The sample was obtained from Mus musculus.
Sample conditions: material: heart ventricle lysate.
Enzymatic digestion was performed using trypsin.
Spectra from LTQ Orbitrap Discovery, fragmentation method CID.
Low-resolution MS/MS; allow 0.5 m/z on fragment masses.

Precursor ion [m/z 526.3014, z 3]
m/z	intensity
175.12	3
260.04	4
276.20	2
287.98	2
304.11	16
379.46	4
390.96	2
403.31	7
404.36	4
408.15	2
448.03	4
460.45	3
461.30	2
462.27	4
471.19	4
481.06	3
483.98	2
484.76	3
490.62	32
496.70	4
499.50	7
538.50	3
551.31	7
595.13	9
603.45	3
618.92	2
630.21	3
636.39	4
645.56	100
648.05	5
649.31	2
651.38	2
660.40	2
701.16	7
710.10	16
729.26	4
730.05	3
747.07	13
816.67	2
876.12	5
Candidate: (+57.02)-TETIRPASIFTKR
Conf.: 0.75
Next best: TE(+57.02)TIRPASIFTKR (0.05)
Source protein: Carnitine O-palmitoyltransferase 2, mitochondrial (Cpt2, P52825)
Residues: 499-511
Taxon: Mus musculus
Observed mass: 1575.882 Da
Labelled peaks (first sequence): 175.12 = y1, 551.31 = y4, 460.45 = y8^2, 538.50 = y9^2, 595.13 = y10^2, 645.56 = y11^2, 710.10 = y12^2, 287.98 = b2, 260.04 = a2